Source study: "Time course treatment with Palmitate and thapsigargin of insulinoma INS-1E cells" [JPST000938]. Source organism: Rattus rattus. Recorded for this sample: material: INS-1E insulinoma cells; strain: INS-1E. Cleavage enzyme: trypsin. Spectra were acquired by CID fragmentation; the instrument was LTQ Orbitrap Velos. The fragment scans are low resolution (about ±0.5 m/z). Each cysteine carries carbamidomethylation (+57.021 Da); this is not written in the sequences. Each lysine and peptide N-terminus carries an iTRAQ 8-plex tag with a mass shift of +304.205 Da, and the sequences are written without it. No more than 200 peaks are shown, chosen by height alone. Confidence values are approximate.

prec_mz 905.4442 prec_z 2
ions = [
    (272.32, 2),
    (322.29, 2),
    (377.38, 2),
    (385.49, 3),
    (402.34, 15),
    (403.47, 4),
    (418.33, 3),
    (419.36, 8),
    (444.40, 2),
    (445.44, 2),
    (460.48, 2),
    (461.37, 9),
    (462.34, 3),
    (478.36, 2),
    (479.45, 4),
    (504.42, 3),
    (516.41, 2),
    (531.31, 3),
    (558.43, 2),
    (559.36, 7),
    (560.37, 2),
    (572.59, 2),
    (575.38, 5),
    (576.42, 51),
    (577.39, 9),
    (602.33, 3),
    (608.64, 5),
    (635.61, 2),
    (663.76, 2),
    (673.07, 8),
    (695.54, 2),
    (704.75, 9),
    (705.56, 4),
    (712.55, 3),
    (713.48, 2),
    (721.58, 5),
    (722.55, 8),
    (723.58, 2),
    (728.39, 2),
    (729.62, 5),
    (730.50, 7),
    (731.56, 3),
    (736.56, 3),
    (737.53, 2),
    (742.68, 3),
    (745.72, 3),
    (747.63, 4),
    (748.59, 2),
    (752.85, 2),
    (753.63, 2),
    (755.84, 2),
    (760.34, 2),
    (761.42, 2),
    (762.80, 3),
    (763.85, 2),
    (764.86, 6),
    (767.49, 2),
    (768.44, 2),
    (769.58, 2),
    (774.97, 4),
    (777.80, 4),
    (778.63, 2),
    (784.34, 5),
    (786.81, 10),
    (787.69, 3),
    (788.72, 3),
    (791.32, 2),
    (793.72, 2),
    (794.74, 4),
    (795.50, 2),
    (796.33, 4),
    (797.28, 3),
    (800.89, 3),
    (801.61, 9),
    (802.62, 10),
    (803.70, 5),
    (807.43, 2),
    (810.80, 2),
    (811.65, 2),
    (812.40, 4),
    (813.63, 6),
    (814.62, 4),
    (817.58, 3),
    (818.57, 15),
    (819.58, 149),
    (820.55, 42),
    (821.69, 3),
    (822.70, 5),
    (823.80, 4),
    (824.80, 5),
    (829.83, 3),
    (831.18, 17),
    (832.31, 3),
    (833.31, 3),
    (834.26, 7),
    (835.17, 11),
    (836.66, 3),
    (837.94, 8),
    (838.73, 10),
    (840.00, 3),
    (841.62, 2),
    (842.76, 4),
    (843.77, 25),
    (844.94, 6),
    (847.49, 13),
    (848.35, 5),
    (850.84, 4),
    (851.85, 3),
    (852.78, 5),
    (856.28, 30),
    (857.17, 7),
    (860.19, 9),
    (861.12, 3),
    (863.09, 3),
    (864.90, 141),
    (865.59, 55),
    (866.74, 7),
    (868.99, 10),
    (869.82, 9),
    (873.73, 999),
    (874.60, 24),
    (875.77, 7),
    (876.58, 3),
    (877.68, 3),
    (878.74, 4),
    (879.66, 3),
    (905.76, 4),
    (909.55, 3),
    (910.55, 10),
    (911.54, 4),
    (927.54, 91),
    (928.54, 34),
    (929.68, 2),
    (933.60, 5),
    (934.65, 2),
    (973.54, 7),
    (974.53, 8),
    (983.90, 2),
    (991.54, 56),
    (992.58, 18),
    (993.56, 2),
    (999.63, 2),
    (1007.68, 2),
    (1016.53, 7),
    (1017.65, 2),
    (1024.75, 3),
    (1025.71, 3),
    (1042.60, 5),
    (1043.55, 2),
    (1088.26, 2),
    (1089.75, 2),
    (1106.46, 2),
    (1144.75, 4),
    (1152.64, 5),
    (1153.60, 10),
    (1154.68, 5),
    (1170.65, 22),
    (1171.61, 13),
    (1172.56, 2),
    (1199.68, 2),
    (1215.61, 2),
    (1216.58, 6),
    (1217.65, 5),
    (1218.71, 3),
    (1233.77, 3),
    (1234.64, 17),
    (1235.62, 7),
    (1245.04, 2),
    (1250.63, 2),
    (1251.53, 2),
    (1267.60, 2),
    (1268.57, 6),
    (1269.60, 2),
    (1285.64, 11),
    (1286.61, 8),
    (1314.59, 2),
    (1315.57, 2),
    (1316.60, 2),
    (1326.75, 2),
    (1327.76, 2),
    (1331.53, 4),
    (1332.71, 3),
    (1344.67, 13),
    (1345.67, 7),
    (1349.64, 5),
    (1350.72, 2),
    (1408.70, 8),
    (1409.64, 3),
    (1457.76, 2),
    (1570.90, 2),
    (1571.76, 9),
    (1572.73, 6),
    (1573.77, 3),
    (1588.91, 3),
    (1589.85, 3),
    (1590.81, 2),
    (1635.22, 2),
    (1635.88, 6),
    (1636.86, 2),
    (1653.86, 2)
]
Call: RDQDNM(ox)QAELNR
How sure: high
Mods: oxidation on M6
Formula: C64[13C]7H120N25[15N]O27S
Error: -0.2 ppm
Protein: Kinesin-1 heavy chain (Kif5b, Q2PQA9)
Residues: 465-476
Residues whose order the peaks leave open: R1-D2, Q3-D4, N5-R12
Peak identities: b4 (819.58) | y8 (991.54) | b2 (576.42) | b4 isotope (820.55) | y8 isotope (992.58) | b2 isotope (577.39)